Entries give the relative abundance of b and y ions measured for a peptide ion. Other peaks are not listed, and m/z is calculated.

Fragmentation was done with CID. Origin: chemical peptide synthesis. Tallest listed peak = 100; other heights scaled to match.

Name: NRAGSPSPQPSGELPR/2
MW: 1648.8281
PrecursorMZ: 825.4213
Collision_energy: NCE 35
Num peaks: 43
271.1513 6 b2
272.1717 12 y2
342.1884 4 b3
384.1934 1 b8^2
385.2558 49 y3
399.2099 2 b4
442.2352 3 y8^2
448.2227 1 b9^2
486.2419 13 b5
490.7616 5 y9^2
496.7491 3 b10^2
514.2984 5 y4
534.2776 2 y10^2
540.2651 3 b11^2
568.7758 3 b12^2
571.3198 11 y5
582.8040 13 y11^2
583.2947 6 b6
626.3200 3 y12^2
633.2971 6 b13^2
654.8307 3 y13^2
658.3519 7 y6
670.3267 20 b7
689.8391 3 b14^2
690.3493 5 y14^2
738.3655 13 b15^2
755.4046 66 y7
767.3795 8 b8
768.3999 16 y15^2
883.4632 3 y8
895.4380 49 b9
980.5160 55 y9
992.4908 4 b10
1067.5480 10 y10
1079.5228 8 b11
1136.5443 6 b12
1164.6007 88 y11
1251.6328 10 y12
1265.5869 100 b13
1308.6543 28 y13
1378.6710 52 b14
1379.6914 61 y14
1475.7238 10 b15

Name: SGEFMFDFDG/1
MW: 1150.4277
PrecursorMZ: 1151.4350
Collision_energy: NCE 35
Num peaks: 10
421.1718 3 b4
552.2123 16 b5
600.2300 12 y5
699.2807 26 b6
731.2705 11 y6
814.3076 48 b7
878.3389 11 y7
961.3760 89 b8
1007.3815 3 y8
1076.4030 100 b9

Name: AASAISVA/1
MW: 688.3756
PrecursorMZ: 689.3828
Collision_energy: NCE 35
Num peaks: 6
301.1506 2 b4
389.2395 5 y4
414.2347 27 b5
501.2667 20 b6
547.3086 2 y6
600.3351 100 b7

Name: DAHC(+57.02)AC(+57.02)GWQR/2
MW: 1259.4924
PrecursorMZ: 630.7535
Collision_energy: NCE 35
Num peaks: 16
303.1775 3 y2
324.1302 9 b3
469.1920 1 y7^2
484.1609 7 b4
489.2568 2 y3
537.7214 100 y8^2
546.2783 8 y4
555.1980 7 b5
573.2400 26 y9^2
706.3090 15 y5
715.2286 4 b6
772.2501 2 b7
777.3461 24 y6
937.3767 39 y7
958.3294 3 b8
1086.3881 4 b9

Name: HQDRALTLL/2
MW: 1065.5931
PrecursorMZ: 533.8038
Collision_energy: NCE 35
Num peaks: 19
245.1860 5 y2
266.1248 4 b2
269.1300 1 b4^2
304.6486 1 b5^2
346.2336 5 y3
361.1906 7 b6^2
381.1517 3 b3
401.2451 3 y7^2
411.7145 36 b7^2
459.3177 40 y4
465.2744 3 y8^2
468.2565 100 b8^2
608.2899 2 b5
686.4559 4 y6
721.3740 11 b6
801.4828 15 y7
822.4217 11 b7
929.5414 13 y8
935.5057 6 b8

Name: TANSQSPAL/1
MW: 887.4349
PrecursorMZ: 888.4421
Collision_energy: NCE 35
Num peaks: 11
287.1350 2 b3
300.1918 11 y3
374.1670 8 b4
387.2238 26 y4
502.2256 20 b5
515.2824 6 y5
589.2576 100 b6
602.3144 10 y6
686.3104 4 b7
716.3574 25 y7
757.3475 37 b8

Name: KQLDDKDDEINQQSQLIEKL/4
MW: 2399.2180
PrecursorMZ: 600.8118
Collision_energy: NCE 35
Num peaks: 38
243.1396 2 b4^2
260.1969 7 y2
363.1682 2 b9^3
370.2449 2 b3
372.2367 4 y6^2
389.2395 9 y3
415.7527 3 y7^2
422.2140 2 b7^2
438.8773 2 b11^3
479.7274 3 b8^2
485.2718 3 b4
502.3235 20 y4
524.2496 24 b13^3
543.8113 12 y9^2
553.2603 26 b14^3
615.4076 15 y5
633.6412 50 b16^3
657.8123 10 b11^2
671.3359 20 b17^3
714.3501 37 b18^3
715.3621 12 y18^3
721.8961 11 y12^2
728.3937 1 b6
743.4662 10 y6
757.0484 100 b19^3
758.0483 36 y19^3
779.4096 3 y13^2
785.8708 21 b13^2
829.3868 4 b14^2
830.4982 14 y7
836.9230 10 y14^2
843.4207 2 b7
893.4161 25 b15^2
949.9581 26 b16^2
958.4476 2 b8
1006.5002 17 b17^2
1071.0215 31 b18^2
1072.5396 11 y18^2